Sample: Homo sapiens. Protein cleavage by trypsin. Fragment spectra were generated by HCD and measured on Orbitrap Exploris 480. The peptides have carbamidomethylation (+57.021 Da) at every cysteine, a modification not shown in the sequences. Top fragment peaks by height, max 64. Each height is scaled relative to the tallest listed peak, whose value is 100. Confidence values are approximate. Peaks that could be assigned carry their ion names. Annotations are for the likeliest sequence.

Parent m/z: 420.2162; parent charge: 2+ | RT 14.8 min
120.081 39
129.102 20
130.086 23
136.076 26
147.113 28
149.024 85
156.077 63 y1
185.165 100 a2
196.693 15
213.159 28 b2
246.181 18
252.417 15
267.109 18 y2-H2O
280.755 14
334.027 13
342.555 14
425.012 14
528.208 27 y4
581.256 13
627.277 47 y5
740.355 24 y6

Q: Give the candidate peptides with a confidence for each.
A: VLVENEH - confident, 98%

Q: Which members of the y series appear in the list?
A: y1, y4, y5 and y6.